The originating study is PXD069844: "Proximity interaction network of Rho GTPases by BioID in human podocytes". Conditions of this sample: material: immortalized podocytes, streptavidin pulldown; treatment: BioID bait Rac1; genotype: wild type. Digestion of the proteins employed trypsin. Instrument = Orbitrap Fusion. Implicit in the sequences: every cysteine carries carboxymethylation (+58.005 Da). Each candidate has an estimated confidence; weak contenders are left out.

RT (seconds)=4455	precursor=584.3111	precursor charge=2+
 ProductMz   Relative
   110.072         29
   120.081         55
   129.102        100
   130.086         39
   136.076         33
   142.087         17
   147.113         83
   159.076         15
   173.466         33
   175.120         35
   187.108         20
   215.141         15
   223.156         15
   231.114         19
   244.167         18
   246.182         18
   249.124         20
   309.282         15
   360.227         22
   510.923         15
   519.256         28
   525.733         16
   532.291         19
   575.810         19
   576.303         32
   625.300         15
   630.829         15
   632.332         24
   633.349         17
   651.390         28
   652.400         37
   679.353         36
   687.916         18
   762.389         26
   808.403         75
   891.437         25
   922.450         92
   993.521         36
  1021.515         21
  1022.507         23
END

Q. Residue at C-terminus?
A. Lysine, i.e. K.

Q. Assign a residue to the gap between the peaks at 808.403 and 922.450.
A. The observed gap, 114.047, agrees with the residue mass of asparagine (N), 114.043.

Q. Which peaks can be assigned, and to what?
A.
147.113: y1
246.182: y2
360.227: y3
532.291: b4
679.353: b5
808.403: b6
922.450: b7
1021.515: b8
129.102: y1-H2O
130.086: y1-NH3
993.521: y8-H2O
120.081: imm F

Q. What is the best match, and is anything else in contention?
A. REFVFENVK
Confidence: confident

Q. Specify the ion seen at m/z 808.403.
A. At m/z 808.403 the ion is b6, which denotes the first 6 residues (REFVFE), charge 1+.

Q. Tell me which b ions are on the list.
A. b4, b5, b6, b7 and b8.

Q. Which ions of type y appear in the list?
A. y1, y2 and y3.